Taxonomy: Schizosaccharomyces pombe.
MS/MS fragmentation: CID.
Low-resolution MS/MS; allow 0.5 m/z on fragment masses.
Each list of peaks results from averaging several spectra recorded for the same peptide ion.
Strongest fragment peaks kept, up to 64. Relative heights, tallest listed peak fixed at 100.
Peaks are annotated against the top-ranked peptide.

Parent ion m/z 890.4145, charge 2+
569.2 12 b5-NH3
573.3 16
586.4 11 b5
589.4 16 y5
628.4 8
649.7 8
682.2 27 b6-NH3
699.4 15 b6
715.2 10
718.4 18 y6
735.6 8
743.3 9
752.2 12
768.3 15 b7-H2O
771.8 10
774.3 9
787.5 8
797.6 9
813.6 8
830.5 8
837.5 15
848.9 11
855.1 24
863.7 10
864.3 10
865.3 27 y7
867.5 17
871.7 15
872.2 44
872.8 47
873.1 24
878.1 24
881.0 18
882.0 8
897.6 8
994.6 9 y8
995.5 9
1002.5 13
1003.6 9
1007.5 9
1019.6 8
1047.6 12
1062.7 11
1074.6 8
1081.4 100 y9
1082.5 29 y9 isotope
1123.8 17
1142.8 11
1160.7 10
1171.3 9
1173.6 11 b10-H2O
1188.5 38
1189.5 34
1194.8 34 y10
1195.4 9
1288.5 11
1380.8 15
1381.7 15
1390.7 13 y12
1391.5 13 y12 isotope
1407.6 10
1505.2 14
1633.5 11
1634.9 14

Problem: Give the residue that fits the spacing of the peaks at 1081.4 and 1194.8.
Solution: Subtraction gives 113.4, which matches the residue mass of leucine or isoleucine (L/I) (113.1).

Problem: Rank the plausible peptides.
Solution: {"C(cam)DNPVISEFESQVQK": "99%"}